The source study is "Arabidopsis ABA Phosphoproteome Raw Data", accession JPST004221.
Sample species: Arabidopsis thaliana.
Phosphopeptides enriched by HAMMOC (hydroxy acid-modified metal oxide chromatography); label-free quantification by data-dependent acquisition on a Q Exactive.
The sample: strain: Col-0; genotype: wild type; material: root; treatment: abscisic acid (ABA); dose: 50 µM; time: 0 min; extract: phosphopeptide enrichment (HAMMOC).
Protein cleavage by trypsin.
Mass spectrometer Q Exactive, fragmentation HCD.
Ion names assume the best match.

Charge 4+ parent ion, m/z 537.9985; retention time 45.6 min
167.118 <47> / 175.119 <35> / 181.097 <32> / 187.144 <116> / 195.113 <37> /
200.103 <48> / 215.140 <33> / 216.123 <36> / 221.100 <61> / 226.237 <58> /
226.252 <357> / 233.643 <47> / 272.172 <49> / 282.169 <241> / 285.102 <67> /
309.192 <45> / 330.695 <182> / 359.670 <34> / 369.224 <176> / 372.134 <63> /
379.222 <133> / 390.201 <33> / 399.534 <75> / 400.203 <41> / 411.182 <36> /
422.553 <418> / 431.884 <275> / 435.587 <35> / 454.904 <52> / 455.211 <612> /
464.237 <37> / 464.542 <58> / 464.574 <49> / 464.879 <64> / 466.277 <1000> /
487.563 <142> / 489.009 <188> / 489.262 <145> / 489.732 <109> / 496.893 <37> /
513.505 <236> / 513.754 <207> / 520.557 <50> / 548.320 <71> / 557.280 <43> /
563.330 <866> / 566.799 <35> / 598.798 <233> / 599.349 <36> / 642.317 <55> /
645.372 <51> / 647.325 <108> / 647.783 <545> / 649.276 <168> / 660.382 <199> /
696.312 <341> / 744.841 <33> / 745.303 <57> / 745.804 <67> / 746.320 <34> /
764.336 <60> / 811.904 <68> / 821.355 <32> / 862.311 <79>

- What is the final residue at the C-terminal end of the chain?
  R (arginine).

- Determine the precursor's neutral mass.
  By the relation M = (m/z − 1.00728) × 4, M is 2147.965 Da.

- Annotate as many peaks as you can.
  y_4 466.277
y_5 563.330
b_12-H3PO4^2 647.783
b_13-H3PO4^2 696.312
y_5^2 282.169
precursor-H3PO4^4 513.505
precursor-H3PO4^4 M+1 513.754
y_6 660.382
y_6^2 330.695
y_3 369.224
b_6-H3PO4 649.276
y_7^2 379.222
b_13^2 M+1 745.804
b_2 285.102
b_3 372.134
b_13^2 745.303
y_2 272.172
PP-CO internal 167.118
y_4^2 233.643
b_11-H3PO4^2 557.280
PP internal 195.113
y_1 175.119
b_14-H3PO4^2 744.841

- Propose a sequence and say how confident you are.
  * HM[+15.9949]SPPT[+79.9663]PPKAAT[+79.9663]PPPPPPR (strong, 85%)
* HM[+15.9949]S[+79.9663]PPTPPKAAT[+79.9663]PPPPPPR (very weak, 10%)
The peaks do not settle the modification site.